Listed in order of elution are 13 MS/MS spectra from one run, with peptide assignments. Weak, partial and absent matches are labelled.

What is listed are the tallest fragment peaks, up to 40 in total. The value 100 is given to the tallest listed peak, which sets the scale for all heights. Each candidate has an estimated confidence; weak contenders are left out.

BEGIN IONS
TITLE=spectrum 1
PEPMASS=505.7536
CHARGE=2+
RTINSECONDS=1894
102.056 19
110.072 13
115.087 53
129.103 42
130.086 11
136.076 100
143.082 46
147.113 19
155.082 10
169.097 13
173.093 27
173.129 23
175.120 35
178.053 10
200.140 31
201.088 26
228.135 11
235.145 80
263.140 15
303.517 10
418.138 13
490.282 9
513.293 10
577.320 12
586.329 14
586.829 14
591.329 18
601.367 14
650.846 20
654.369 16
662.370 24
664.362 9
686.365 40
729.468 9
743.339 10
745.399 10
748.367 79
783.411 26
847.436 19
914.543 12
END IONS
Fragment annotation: 175.120 is y1; 490.282 is y4; 591.329 is y5; 662.370 is y6; 201.088 is b2; 173.093 is a2; 102.056 is imm E
Peptide: AEM[+15.9949]ATMIAR selected as M+1 (60%) / AEM[+15.9949]ATMLAR selected as M+1 (15%)
Mass alone cannot separate the I and L versions.

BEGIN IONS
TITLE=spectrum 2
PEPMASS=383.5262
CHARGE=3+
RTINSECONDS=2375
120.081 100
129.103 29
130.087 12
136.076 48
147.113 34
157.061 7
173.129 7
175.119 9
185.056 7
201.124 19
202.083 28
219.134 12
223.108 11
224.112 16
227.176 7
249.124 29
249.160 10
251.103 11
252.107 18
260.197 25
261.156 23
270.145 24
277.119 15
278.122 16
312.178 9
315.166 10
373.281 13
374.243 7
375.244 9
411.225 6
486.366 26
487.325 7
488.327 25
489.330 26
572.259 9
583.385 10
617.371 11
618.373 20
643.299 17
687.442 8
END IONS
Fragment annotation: 175.119 is y1; 312.178 is y2; 572.259 is y4; 643.299 is y5; 278.122 is y4-NH3^2; 249.160 is a2; 136.076 is imm Y
Peptide: LYDLAMEHR selected as M+1 (70%)

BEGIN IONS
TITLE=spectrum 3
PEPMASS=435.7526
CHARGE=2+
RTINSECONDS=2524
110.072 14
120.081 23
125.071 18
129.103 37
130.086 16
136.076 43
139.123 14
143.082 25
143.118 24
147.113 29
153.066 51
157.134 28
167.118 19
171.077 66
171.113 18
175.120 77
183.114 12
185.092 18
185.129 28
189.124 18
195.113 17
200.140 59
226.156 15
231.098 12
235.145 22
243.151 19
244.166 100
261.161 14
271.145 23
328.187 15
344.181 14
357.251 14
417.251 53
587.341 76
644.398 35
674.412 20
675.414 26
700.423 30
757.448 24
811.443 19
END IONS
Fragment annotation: 147.113 is y1; 244.166 is y2; 357.251 is y3; 587.341 is y5; 700.423 is y6; 757.448 is y7; 171.077 is b2; 129.103 is y1-H2O; 130.086 is y1-NH3; 226.156 is y2-H2O; 153.066 is b2-H2O; 143.082 is a2; 344.181 is internal ITE
Peptide: [+42.0106]-AGITELPK (85%)
Modifications: acetylation on the N-terminus
Formula: C39H67N9O13
Monoisotopic mass: 869.4858 Da

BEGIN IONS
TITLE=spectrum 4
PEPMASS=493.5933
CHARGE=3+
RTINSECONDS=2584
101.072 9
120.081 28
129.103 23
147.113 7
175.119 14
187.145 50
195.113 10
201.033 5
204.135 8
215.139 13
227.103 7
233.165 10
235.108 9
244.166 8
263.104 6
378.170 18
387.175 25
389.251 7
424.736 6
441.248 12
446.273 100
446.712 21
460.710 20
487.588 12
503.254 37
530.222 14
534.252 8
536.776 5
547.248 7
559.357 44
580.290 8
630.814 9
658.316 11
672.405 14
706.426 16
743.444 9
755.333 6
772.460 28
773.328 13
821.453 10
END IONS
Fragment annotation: 175.119 is y1; 389.251 is y3; 446.273 is y4; 559.357 is y5; 706.426 is y6; 821.453 is y7; 441.248 is y11^3; 530.222 is b4; 658.316 is b5; 387.175 is b6^2; 460.710 is b7^2; 755.333 is b6-H2O; 378.170 is b6-H2O^2; 487.588 is precursor-H2O^3; 187.145 is internal TI-CO; 215.139 is internal TI; 235.108 is internal DF-CO; 263.104 is internal DF; 120.081 is imm F
Peptide: [+42.0106]-DRSEKDFLGTIR (80%)

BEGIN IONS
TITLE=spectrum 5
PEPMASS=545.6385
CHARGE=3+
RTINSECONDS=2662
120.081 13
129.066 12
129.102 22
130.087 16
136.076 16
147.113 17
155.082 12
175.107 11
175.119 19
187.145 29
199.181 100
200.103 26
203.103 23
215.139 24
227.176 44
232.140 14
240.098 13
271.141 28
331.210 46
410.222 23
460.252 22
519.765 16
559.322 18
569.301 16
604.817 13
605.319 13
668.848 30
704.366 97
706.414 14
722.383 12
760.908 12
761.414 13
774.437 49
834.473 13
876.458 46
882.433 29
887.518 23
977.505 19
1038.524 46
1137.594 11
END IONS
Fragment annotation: 175.119 is y1; 882.433 is y7; 1038.524 is y9; 519.765 is y9^2; 1137.594 is y10; 569.301 is y10^2; 604.817 is y11^2; 668.848 is y13^2; 704.366 is y14^2; 760.908 is y15^2; 227.176 is b2; 199.181 is a2; 129.066 is internal AG; 200.103 is internal AGA; 271.141 is internal AGAA; 120.081 is imm F; 605.319 is y11^2 13C; 761.414 is y15^2 13C
Peptide: LLAGAAVGVSKDTFER selected as M+1 (99%)
Modifications: none
Formula: C72H120N20O23
Monoisotopic mass: 1632.8835 Da

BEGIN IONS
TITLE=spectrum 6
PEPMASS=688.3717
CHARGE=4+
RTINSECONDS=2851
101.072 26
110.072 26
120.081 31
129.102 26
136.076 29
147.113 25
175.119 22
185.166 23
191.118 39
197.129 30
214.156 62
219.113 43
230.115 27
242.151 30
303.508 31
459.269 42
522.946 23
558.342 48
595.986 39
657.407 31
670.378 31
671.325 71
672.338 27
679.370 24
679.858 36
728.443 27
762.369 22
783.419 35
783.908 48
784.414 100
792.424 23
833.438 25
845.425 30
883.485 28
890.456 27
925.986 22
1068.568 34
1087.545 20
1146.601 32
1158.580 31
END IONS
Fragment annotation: -
Peptide: unidentified

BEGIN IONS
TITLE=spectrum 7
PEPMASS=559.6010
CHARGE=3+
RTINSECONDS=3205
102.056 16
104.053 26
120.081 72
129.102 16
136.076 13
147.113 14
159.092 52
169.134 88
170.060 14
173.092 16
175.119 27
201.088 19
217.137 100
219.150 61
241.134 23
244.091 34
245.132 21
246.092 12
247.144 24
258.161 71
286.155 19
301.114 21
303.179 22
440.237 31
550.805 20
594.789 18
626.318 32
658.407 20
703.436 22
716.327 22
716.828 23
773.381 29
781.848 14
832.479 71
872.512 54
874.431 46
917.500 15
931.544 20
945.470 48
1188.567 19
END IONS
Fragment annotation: 175.119 is y1; 303.179 is y2; 440.237 is y3; 626.318 is y4; 773.381 is y5; 874.431 is y6; 945.470 is y7; 1188.567 is y9; 594.789 is y9^2; 716.327 is y11^2; 781.848 is y12^2; 245.132 is b2; 286.155 is y2-NH3; 217.137 is a2; 173.092 is internal AT; 244.091 is internal NE; 246.092 is internal MN; 301.114 is internal NEG; 102.056 is imm E; 104.053 is imm M; 120.081 is imm F; 159.092 is imm W; 716.828 is y11^2 13C
Peptide: IMNEGWATFWHQR selected as M+1 (99%)
Modifications: none
Formula: C77H106N22O19S
Monoisotopic mass: 1674.7725 Da

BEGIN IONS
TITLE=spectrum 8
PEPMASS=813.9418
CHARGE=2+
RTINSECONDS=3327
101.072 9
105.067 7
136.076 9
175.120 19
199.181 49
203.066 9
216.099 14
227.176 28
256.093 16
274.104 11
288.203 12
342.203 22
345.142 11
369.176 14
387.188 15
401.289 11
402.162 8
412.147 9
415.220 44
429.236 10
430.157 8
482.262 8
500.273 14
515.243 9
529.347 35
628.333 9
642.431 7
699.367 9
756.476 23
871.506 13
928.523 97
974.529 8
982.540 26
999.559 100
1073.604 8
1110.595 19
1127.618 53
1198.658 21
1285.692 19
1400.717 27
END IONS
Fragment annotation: -
Peptide: unknown

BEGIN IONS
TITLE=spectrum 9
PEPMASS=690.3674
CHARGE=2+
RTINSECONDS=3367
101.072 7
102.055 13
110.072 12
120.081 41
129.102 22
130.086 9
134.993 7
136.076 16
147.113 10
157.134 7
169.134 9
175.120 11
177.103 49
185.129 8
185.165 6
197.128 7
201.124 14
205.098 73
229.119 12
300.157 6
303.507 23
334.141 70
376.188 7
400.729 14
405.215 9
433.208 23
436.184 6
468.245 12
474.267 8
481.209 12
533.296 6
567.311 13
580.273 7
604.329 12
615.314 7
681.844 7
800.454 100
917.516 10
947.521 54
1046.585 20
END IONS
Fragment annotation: 147.113 is y1; 533.296 is y5; 604.329 is y6; 800.454 is y8; 400.729 is y8^2; 947.521 is y9; 474.267 is y9^2; 1046.585 is y10; 205.098 is b2; 334.141 is b3; 433.208 is b4; 580.273 is b5; 129.102 is y1-H2O; 130.086 is y1-NH3; 177.103 is a2; 405.215 is a4; 681.844 is precursor-NH3^2; 169.134 is internal PV-CO; 197.128 is internal PV; 201.124 is internal EV-CO; 229.119 is internal EV; 300.157 is internal VAE; 376.188 is internal FEV; 468.245 is internal PVAEA; 567.311 is internal PVAEAV; 102.055 is imm E; 120.081 is imm F
Peptide: GFEVFPVAEAVSK (99%)
Modifications: none
Formula: C65H98N14O19
Monoisotopic mass: 1378.7133 Da

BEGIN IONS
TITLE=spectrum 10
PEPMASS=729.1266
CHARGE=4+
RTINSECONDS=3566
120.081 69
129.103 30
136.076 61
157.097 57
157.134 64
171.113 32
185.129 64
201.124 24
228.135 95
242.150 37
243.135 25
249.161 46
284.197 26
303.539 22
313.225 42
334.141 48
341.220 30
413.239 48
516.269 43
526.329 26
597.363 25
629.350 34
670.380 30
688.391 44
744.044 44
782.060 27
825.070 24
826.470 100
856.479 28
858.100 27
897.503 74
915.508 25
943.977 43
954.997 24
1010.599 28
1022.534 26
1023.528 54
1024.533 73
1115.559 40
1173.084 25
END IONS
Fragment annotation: 516.269 is y4; 629.350 is y5; 856.479 is y7; 1115.559 is y18^2; 744.044 is y18^3; 782.060 is y19^3; 825.070 is y20^3; 858.100 is y21^3; 157.097 is b2; 228.135 is b3; 341.220 is b4; 129.103 is a2; 313.225 is a4; 242.150 is internal GAI; 284.197 is internal AIV; 413.239 is internal AIVE; 120.081 is imm F; 136.076 is imm Y
Peptide: VGAIVENPEMYKYLTGYQNLIHFGR selected as M+1 (65%) / VGAIVEN[+0.9840]PEMYKYLTGYQNLIHFGR (25%)
A deamidated peptide is hard to tell from a heavier isotope of the unmodified one.

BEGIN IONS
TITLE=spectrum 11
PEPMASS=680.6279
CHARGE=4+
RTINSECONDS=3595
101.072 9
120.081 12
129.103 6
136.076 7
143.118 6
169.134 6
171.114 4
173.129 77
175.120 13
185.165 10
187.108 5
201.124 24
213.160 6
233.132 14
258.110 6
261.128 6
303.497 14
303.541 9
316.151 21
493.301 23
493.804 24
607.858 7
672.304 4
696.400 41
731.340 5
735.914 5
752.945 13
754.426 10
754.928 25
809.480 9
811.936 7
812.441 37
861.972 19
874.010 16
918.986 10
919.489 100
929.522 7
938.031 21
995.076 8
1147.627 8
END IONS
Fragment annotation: 175.120 is y1; 696.400 is y11^2; 752.945 is y12^2; 809.480 is y13^2; 874.010 is y14^2; 938.031 is y15^2; 261.128 is b2; 731.340 is b6; 929.522 is y15-NH3^2; 233.132 is a2; 101.072 is imm Q; 120.081 is imm F
Peptide: M[+15.9949]LDINQIQEIIPHRQPFLLIDR selected as M+1 (90%)
Modifications: oxidation on M1
Formula: C122H200N34O34S
Monoisotopic mass: 2717.4687 Da

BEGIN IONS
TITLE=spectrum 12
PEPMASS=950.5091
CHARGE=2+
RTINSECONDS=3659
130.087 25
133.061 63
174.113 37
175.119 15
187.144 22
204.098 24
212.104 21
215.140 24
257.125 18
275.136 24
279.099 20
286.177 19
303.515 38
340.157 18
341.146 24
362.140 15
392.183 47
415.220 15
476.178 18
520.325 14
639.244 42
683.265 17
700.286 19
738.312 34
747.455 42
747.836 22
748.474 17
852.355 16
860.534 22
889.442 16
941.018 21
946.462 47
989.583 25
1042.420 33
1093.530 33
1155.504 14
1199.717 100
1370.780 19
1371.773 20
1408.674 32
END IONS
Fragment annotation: 175.119 is y1; 520.325 is y4; 747.455 is y7; 860.534 is y8; 989.583 is y9; 1199.717 is y11; 1370.780 is y13; 700.286 is b7; 683.265 is b7-NH3; 1371.773 is y13 13C
Peptide: VNDAEGNPIEIGAVVVFR selected as M+1 (90%)
Modifications: none
Formula: C84H135N23O27
Monoisotopic mass: 1897.9898 Da

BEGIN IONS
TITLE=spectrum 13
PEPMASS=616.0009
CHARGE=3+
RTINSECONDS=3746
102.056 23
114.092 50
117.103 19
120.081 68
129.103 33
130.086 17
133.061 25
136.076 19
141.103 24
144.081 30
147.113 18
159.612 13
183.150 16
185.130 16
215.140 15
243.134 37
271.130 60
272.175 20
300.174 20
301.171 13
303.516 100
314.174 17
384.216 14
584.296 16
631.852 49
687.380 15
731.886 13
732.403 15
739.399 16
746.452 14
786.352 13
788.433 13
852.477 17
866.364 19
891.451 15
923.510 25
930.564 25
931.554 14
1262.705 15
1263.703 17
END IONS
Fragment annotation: 147.113 is y1; 739.399 is y6; 852.477 is y7; 923.510 is y8; 1262.705 is y11; 631.852 is y11^2; 731.886 is y13^2; 788.433 is y14^2; 271.130 is b2; 384.216 is b3; 584.296 is b5; 129.103 is y1-H2O; 130.086 is y1-NH3; 687.380 is y12-H2O^2; 114.092 is a1; 243.134 is a2; 185.130 is internal IA; 314.174 is internal EIA; 102.056 is imm E; 136.076 is imm Y; 1263.703 is y11 13C
Peptide: [+42.0106]-VEIAEPLEALAETYKK (35%)

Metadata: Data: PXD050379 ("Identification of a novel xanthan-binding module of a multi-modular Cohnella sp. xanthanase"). This sample is of Cohnella sp. origin. A xanthan-degrading Cohnella sp. isolate from spoiled food thickener was grown on LB, glucose mineral medium or xanthan mineral medium. Culture supernatant secretomes (three biological replicates per medium) were compared by label-free proteomics to find xanthan-induced enzymes, leading to the xanthanase CspXan9 and its novel CBM66 xanthan-binding module. Culture supernatants in LDS buffer, short NuPAGE run, in-gel trypsin digestion; nanoLC C18 110 min gradient on Q Exactive HF-X, positive DDA HCD; MaxQuant LFQ. Experimental condition: strain: 56 VKM B-36720; genome: JAZDQE000000000; material: culture supernatant (secretome); extract: in-gel tryptic digest. The digestion used trypsin. Which fragmentation method? HCD.